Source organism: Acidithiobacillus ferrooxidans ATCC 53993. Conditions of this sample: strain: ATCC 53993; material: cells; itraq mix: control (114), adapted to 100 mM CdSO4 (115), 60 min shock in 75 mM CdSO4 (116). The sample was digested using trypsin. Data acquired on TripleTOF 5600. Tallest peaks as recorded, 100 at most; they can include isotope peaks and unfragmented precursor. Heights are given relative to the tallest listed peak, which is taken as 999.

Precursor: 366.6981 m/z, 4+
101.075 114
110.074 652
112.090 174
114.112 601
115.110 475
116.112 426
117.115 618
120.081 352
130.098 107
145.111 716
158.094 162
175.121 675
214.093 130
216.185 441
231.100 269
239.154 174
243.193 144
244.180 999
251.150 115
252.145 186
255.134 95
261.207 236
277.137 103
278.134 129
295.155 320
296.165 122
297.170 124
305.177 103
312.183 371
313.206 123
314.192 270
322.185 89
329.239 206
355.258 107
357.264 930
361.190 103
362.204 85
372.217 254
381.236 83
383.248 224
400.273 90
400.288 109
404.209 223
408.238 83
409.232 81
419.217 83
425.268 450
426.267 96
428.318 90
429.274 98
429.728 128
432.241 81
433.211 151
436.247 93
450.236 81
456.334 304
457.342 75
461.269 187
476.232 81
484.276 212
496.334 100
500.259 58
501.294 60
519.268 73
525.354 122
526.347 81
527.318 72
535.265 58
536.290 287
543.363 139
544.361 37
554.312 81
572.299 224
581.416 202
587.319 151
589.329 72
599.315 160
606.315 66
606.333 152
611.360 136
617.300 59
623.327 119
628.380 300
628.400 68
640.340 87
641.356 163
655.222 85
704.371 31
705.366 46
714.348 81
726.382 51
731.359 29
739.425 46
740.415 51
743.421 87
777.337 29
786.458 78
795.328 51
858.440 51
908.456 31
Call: [iTRAQ4plex]-VRLDDDQFRR (99%)
PTMs: an iTRAQ 4-plex tag on the N-terminus; Elemental formula: C59[13C]3H102N21[15N]O19; Mass error: -8.8 ppm; Matched intensity: 41%; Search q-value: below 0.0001; From protein: Fructose-bisphosphate aldolase (DN052_07805, A0A2W1KP96); Protein positions: 212-221; Organism: Acidithiobacillus ferrooxidans; Measured neutral mass: 1462.763 Da
Fragment annotation: 114.11: reporter ion, 115.11: reporter ion, 116.11: reporter ion, 117.12: reporter ion, 120.08: immonium F, 145.11: intact tag, 158.09: y1-NH3, 175.12: y1, 216.19: a1, 244.18: b1, 314.19: y2-NH3, 361.19: y5^2, 362.20: parent-H2O^4, 372.22: b5^2, 383.25: b2-NH3, 400.27: b2, 429.73: b6^2, 432.24: QFR internal, 461.27: y3-NH3, 496.33: b3-NH3, 589.33: y4-NH3, 611.36: b4-NH3, 628.40: b4, 726.38: b5-NH3, 743.42: b5, 858.44: b6